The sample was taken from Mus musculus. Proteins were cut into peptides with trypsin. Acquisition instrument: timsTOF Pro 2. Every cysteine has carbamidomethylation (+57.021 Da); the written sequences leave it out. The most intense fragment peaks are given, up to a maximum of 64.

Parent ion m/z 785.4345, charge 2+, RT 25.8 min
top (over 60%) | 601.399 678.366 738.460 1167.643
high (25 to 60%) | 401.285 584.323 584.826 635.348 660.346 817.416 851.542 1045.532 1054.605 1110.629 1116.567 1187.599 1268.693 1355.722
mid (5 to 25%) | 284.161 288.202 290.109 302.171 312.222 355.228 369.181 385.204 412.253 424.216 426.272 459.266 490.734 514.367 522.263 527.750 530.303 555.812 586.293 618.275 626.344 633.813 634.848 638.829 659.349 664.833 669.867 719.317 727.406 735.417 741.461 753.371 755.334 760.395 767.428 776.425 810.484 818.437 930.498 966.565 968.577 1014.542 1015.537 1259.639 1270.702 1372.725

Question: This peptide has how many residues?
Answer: 15 amino acid residues.

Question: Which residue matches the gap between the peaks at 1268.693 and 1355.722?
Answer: Observed difference: 87.029. Matching residue: serine (S). Residue mass: 87.032.

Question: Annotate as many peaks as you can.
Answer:
- 288.202: y2
- 401.285: y3
- 514.367: y4
- 601.399: y5
- 738.460: y6
- 851.542: y7
- 426.272: y7²⁺
- 966.565: y8
- 1110.629: y10
- 555.812: y10²⁺
- 1167.643: y11
- 584.323: y11²⁺
- 1268.693: y12
- 634.848: y12²⁺
- 1355.722: y13
- 678.366: y13²⁺
- 302.171: b3
- 719.317: b8
- 626.344: y12-NH3²⁺
- 284.161: b3-H2O
- 385.204: b4-H2O
- 776.425: parent-H2O²⁺
- 584.826: y11²⁺ isotope
- 635.348: y12²⁺ isotope

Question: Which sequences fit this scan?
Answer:
* TLSTGGSDLHSILIR	0.99

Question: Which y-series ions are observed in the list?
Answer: y2, y3, y4, y5, y6, y7, y8, y10, y11, y12 and y13.